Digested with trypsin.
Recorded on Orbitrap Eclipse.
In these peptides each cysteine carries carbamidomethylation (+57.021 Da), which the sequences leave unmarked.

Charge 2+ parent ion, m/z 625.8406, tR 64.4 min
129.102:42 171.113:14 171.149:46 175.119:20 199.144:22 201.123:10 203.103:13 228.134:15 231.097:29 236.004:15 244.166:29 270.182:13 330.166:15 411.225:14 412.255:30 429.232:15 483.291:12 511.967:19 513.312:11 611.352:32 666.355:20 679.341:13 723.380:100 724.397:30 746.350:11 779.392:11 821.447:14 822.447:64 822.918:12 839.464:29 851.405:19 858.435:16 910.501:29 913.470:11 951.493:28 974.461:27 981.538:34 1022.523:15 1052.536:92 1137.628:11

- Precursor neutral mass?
  1249.667 Da = 2 × (m/z − 1.00728).

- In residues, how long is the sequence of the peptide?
  Its length is 12 residues.

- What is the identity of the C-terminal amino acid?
  Arginine (R)

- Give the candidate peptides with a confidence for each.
  VVTEVGSALYGR - confident, 99%

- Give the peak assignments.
  a2 171.149
y1 175.119
b2 199.144
int(VT) 201.123
int(TE-CO) 203.103
int(TE) 231.097
int(VTE) 330.166
b4-H2O 411.225
b4 429.232
y6 666.355
y7 723.380
y8 822.447
y9 951.493
y10 1052.536

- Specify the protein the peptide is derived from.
  Uncharacterized protein Rv2886c (Rv2886c, P9WL35), residues 188 to 199.

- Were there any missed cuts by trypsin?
  No missed sites.